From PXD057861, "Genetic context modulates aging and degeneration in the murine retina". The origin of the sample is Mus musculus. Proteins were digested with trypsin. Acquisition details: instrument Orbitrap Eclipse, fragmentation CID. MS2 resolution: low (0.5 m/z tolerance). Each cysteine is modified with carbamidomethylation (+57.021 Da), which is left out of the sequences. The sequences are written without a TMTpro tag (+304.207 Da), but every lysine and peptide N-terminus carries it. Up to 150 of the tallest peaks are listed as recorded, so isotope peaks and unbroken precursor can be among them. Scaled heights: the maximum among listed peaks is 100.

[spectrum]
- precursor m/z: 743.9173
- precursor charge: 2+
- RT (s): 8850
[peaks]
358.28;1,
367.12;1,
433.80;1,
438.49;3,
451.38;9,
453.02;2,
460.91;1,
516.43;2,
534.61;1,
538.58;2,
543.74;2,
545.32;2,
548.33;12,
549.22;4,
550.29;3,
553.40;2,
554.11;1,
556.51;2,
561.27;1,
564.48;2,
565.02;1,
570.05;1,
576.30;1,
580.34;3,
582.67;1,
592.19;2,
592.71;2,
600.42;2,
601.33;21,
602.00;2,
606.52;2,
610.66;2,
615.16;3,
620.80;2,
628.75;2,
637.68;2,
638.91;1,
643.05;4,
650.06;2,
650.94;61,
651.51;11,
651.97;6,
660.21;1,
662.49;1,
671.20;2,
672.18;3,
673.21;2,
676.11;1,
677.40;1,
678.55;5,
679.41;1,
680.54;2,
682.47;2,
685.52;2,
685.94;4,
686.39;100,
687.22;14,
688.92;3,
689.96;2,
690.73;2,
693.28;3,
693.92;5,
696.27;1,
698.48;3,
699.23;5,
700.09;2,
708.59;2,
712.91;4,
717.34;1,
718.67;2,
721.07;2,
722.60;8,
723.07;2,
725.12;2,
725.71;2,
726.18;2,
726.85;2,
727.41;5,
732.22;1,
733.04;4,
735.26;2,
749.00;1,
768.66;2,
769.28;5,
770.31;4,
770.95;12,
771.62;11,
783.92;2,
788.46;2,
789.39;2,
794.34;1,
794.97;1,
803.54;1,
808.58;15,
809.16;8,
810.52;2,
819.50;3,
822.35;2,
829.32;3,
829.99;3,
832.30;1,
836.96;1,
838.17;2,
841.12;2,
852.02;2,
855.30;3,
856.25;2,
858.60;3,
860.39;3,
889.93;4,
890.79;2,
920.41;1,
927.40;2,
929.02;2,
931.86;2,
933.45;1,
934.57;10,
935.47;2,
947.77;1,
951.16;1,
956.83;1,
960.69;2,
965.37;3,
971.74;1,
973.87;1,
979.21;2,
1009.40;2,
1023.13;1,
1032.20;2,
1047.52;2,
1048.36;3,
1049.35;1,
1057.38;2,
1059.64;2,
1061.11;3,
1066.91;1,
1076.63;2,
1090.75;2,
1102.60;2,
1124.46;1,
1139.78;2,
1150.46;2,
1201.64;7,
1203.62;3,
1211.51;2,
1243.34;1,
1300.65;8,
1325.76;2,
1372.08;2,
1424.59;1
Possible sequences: {"TFFSFPAVVAP": 0.80, "anything else": 0.20}
Precursor neutral mass: 1485.820 Da
Peaks accounted for:
- b8, 1201.64
- b9, 1300.65
- y9 or b5, 934.57